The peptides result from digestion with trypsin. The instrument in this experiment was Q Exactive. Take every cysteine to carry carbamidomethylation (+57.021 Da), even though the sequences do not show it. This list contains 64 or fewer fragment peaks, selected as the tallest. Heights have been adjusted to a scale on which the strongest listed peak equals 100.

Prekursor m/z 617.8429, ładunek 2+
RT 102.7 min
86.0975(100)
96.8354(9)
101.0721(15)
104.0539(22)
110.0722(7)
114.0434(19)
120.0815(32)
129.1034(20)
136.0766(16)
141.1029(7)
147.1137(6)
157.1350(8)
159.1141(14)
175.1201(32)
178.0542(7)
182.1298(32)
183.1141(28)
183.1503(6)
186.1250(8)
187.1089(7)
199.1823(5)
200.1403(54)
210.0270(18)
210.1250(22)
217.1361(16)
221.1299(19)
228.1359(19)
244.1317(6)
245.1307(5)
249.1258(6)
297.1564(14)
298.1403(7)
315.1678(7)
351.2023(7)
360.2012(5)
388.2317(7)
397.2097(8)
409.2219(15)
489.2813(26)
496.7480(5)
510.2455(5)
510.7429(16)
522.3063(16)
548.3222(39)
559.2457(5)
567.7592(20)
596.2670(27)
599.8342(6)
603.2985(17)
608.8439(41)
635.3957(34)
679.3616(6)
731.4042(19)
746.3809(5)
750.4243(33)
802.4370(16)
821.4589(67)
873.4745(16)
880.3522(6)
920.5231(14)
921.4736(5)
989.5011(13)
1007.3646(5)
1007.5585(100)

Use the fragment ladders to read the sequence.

At charge 2+, a precursor m/z of 617.8429 gives a neutral mass of 1233.671 Da.

y series read C-terminus first; origin at water plus a proton (19.018):
y1 175.1201: +156.1023 = R
y3 409.2219: +234.1018 = perhaps A + Y, or F + S, or H + P (order unknown)
y4 522.3063: +113.0844 = L/I
y5 635.3957: +113.0894 = L/I
y6 750.4243: +115.0286 = D
y7 821.4589: +71.0346 = A
y8 920.5231: +99.0642 = V
y9 1007.5585: +87.0354 = S
From the final y ion to the full peptide (MH+): 227.12 = perhaps A + R, or L/I + N, or Q + V (order unknown)

Stepping through the b ions from the N-terminus, beginning from a proton (1.007):
b2 228.1359: +227.1286 = perhaps A + R, or L/I + N, or Q + V (order unknown)
b3 315.1678: +87.0319 = S

The steps fix [227.1286]SVADLL[234.1018]R, where a mass stands for residues that they leave open. L stands for leucine or isoleucine, which have the same mass.

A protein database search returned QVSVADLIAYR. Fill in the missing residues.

QV accounts for the 227.1286 gap (calc. 227.127).
AY accounts for the 234.1018 gap (calc. 234.100).
Its calculated mass is 1233.672 Da, and the precursor gives 1233.671.

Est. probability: 0.99
Fragment annotation: y1 at 175.1201 | y3 at 409.2219 | y4 at 522.3063 | y5 at 635.3957 | y6 at 750.4243 | y7 at 821.4589 | y8 at 920.5231 | y9 at 1007.5585 | b2 at 228.1359 | b3 at 315.1678 | b2-H2O at 210.1250 | b3-H2O at 297.1564 | b3-NH3 at 298.1403 | b4-NH3 at 397.2097 | a1 at 101.0721 | a2 at 200.1403 | prec-H2O²⁺ at 608.8439 | int(VS-CO) at 159.1141 | int(VS) at 187.1089 | imm L/I at 86.0975 | imm Y at 136.0766